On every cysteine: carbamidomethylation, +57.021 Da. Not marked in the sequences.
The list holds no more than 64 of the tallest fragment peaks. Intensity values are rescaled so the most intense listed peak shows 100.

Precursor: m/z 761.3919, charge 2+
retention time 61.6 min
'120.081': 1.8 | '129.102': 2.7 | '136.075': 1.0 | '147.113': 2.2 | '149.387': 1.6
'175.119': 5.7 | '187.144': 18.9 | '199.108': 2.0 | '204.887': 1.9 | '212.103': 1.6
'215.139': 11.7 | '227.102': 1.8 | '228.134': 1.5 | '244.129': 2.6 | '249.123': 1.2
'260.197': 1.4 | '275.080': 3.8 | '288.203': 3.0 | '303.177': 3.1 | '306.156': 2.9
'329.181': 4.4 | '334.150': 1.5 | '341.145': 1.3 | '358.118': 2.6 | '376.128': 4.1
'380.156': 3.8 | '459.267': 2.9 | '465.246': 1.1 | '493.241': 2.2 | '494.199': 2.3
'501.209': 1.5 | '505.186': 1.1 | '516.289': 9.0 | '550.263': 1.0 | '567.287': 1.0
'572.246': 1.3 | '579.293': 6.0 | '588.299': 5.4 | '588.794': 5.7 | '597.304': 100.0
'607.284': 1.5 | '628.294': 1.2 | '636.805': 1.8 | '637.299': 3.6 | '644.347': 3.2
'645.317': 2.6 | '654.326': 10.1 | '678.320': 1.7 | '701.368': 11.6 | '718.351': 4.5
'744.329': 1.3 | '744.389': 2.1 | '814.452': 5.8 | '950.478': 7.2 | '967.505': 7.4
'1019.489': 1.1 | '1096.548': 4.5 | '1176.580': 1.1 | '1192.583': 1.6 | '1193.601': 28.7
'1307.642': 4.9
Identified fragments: y1 at 175.119, y2 at 303.177, y4 at 459.267, y5 at 516.289, y6 at 644.347, y7 at 701.368, y8 at 814.452, y9 at 967.505, y10 at 1096.548, y11 at 1193.601, y11^2 at 597.304, y12 at 1307.642, y12^2 at 654.326, b2 at 215.139, b3 at 329.181, y9-NH3 at 950.478, y11-NH3 at 1176.580, y11-H2O^2 at 588.299, y11-NH3^2 at 588.794, y12-H2O^2 at 645.317, a2 at 187.144, PE-CO internal at 199.108, NP internal at 212.103, PE internal at 227.102, LN internal at 228.134, NPE internal at 341.145, PEH[Oxidation] internal at 380.156, PEH[Oxidation]L internal at 493.241, NPEH[Oxidation] internal at 494.199, PEH[Oxidation]LG internal at 550.263, PEH[Oxidation]LGQ internal at 678.320
Call: TLNPEH[Oxidation]LGQGGVQR - highly likely, 90%
PTMs: oxidation on H6; Elemental formula: C63H104N22O22; Monoisotopic mass: 1520.7696 Da; Source protein: Complement C3 (C3, Q2UVX4); Location: 945-958; Organism: Bos taurus; Order not shown by the fragments: T1-L2, G11-V12

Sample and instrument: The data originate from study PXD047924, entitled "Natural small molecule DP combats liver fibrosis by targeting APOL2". Sample: Homo sapiens. LX-2 cells or lysates labeled with DP-PT probe (±DP competitor), UV 365 nm crosslinking, click chemistry with biotin-PEG4-azide, streptavidin pull-down, SDS-PAGE, in-gel digestion, nanoLC-MS/MS on Q Exactive Plus. The sample: strain: LX-2; material: hepatic stellate cells (live-cell labeling); comparison: 20 µM DP-PT probe versus 20 µM DP-PT probe plus 100 µM DP. The digesting enzyme was trypsin. Ion dissociation was performed by HCD.